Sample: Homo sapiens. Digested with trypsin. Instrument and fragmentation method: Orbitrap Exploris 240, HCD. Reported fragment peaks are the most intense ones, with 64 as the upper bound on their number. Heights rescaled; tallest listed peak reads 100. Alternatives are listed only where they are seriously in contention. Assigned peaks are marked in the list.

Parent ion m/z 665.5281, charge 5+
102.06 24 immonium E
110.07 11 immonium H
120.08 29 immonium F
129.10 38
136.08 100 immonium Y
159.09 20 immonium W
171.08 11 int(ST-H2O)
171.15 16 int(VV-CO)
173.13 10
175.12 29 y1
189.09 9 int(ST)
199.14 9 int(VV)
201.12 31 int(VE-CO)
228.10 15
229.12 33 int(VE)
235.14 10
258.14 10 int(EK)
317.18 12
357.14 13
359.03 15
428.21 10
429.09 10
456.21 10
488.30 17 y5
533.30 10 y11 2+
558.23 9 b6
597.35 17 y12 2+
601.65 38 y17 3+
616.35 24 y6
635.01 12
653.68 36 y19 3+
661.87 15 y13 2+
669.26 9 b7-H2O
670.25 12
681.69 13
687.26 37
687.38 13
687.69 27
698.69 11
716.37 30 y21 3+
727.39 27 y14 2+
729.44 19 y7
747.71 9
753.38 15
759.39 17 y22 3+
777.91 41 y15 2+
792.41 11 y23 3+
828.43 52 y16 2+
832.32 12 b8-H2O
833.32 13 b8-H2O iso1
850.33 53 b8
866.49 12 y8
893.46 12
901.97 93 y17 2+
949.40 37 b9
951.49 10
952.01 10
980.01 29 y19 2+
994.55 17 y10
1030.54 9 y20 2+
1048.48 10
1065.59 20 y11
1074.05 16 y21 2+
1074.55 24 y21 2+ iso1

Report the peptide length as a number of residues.
32 residues.

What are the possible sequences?
WGDAGAEYVVESTGVFTTMEKAGAHLQGGAKR [0.99]

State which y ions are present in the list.
y1, y5, y6, y7, y8, y10, y11, y12, y13, y14, y15, y16, y17, y19, y20, y21, y22 and y23.